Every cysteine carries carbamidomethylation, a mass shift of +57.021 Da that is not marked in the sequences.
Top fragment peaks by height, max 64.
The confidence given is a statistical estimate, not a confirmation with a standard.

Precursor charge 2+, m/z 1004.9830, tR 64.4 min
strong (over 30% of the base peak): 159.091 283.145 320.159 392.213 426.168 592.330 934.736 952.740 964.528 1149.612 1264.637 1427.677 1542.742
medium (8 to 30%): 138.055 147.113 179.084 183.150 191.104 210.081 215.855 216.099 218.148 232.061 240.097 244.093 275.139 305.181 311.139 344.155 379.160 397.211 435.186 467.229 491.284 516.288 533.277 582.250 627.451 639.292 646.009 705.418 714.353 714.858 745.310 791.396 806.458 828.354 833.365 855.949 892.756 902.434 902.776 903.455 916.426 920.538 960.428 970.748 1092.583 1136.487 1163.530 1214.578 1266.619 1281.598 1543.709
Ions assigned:
  147.113 y1
  159.091 W immonium
  218.148 y2
  305.181 y3
  392.213 y4
  426.168 int YFD
  491.284 y5
  592.330 y6
  745.310 b6
  1264.637 y13
Likeliest peptide: YGYFDVWGAGTTVTVSSAK [85%]
PTMs: none; Formula: C93H133N21O29; Error: -3.2 ppm; From protein: Anti-H5N1 hemagglutinin monoclonal anitbody H5M9 heavy chain (U5LP42); Protein's organism: Mus musculus; Neutral mass: 2007.951 Da; Peptide ends: one end was not made by the enzyme

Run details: The sample was sourced from Mus musculus. The digestion used trypsin. Recorded with HCD fragmentation (instrument: Q Exactive HF).